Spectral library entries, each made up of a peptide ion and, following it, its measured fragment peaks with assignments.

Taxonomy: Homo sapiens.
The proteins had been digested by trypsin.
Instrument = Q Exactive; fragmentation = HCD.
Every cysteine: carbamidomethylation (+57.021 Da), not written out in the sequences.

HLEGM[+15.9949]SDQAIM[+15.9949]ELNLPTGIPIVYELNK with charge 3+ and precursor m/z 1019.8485
1) (110.072,100) immonium H
2) (211.144,76) internal LP
3) (223.155,76) a2+
4) (228.134,85) internal LN
5) (238.119,76) internal PTG-H2O
6) (251.150,169) b2+
7) (256.129,161) internal PTG
8) (261.156,94) y2+
9) (277.085,274) internal M[+15.9949]E
10) (310.213,85) internal PIV
11) (341.218,320) internal LNL
12) (369.213,217) internal LPTG
13) (374.240,75) y3+
14) (390.169,162) internal IM[+15.9949]E
15) (493.206,142) b9++
16) (503.285,92) y4+
17) (504.213,141) internal M[+15.9949]ELN
18) (549.748,108) b10++
19) (602.318,119) internal PIVYE
20) (617.296,112)
21) (623.265,182) b11++
22) (666.344,200) y5+
23) (672.381,99) y12++
24) (687.786,145) b12++
25) (715.402,89) internal PIVYEL
26) (765.414,156) y6+
27) (786.308,96) b7+
28) (825.893,200)
29) (857.892,353) b15++
30) (914.366,154) b8+
31) (975.550,1000) y8+
32) (985.404,403) b9+
33) (1034.491,97) b10-CH4SO+
34) (1098.487,575) b10+
35) (1145.658,115) y10+
36) (1245.525,112) b11+
37) (1246.705,79) y11+
38) (1343.757,990) y12+
39) (1374.567,112) b12+
40) (1714.779,91) b15+
Conf.: 99%

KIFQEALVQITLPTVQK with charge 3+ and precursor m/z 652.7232
1) (101.071,161) immonium Q
2) (120.081,62) immonium F
3) (129.102,156) y1-H2O+
4) (147.113,55) y1+
5) (181.097,47) internal PT-H2O
6) (187.144,98) internal IT-CO
7) (197.128,62) internal IT-H2O
8) (199.108,64) internal PT
9) (214.155,46)
10) (215.139,65) internal IT
11) (228.134,151) internal VQ
12) (257.161,68) y2-H2O+
13) (258.145,115) y2-NH3+
14) (275.171,110) y2+
15) (276.134,39) internal FQ
16) (280.165,80) internal PTV-H2O
17) (286.673,57) y5++
18) (298.176,57) internal PTV
19) (325.187,66)
20) (359.199,44) b6++
21) (374.240,95) y3+
22) (426.234,132) internal PTVQ
23) (475.287,57) y4+
24) (476.213,51) internal FQEA
25) (505.305,62) y9-H2O++
26) (554.329,72) y5-H2O+
27) (572.339,1000) y5+
28) (589.296,78)
29) (646.355,100) b5+
30) (685.423,221) y6+
31) (717.391,304) b6+
32) (786.470,498) y7+
33) (802.481,86) a7+
34) (813.449,45) b7-NH3+
35) (830.475,726) b7+
36) (899.555,271) y8+
37) (929.544,317) b8+
38) (1010.588,88) y9-NH3+
39) (1027.612,97) y9+
40) (1057.603,239) b9+
Conf.: 99%

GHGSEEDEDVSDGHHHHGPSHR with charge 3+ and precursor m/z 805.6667
1) (110.071,214) immonium H
2) (122.071,45)
3) (167.093,254) a2+
4) (175.119,195) y1+
5) (178.061,301)
6) (195.087,1000) b2+
7) (208.315,115)
8) (252.108,174) b3+
9) (303.883,53)
10) (401.287,44)
11) (482.732,170) y8++
12) (496.262,105) y4+
13) (553.284,278) y5+
14) (579.773,425) y10++
15) (597.225,43) b6+
16) (677.212,42)
17) (680.800,46) y12++
18) (690.342,307) y6+
19) (730.336,278) y13++
20) (780.988,37)
21) (786.657,51) y21+++
22) (786.990,89) y21+++ 13C
23) (787.984,103)
24) (788.313,190)
25) (793.986,811)
26) (799.663,128) p-H2O+++
27) (827.399,233) y7+
28) (845.815,37)
29) (852.368,126) y15++
30) (909.879,52) y16++
31) (956.316,49) b9+
32) (964.455,132) y8+
33) (974.405,47) y17++
34) (1038.928,44) y18++
35) (1082.443,112) y19++
36) (1101.944,141) y20-H2O++
37) (1110.815,37)
38) (1110.953,804) y20++
39) (1158.535,92) y10+
40) (1257.448,90) b12+
Conf.: 99%